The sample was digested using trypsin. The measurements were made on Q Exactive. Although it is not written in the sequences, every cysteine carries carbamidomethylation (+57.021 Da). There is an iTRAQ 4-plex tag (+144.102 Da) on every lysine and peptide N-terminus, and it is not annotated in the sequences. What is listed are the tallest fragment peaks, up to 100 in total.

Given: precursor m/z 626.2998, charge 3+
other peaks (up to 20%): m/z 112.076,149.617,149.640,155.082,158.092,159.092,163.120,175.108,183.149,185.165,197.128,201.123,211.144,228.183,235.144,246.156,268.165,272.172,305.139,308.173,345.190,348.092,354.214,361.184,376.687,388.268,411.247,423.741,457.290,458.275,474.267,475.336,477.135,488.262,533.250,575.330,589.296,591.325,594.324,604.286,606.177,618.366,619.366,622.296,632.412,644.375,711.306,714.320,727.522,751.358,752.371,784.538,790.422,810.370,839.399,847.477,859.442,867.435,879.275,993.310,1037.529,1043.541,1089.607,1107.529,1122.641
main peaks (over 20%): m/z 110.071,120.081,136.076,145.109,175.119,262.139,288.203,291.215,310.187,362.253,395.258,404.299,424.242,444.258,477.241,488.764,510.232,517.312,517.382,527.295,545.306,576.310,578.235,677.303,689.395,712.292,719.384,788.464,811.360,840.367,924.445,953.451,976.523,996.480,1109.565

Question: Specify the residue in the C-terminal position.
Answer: The residue is arginine (R).

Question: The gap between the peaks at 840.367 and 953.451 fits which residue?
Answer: Taking the difference yields 113.084, in agreement with leucine or isoleucine (L/I), residue mass 113.084.

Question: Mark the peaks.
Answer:
175.119	y1+ +R
361.184	y3+ +GE
578.235	y5+ +GC
677.303	y6+ +V
840.367	y7+ +Y
953.451	y8+ +I
308.173	b1+ +Y
510.232	b3+ +SN[+0.9840]
712.292	b5+ +SD
811.360	b6+ +V
924.445	b7+ +I
1037.529	b8+ +I
158.092	y1-NH3+
136.076	imm. Y
145.109	whole tag

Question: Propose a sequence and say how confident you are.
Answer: YSN[+0.9840]SDVIIYVGCGER
Confidence: confident
Other candidates: none

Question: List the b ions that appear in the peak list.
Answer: b1, b3, b5, b6, b7 and b8.

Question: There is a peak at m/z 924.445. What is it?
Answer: Identity of m/z 924.445: b7+ - the first 7 residues (YSNSDVI), charge 1+.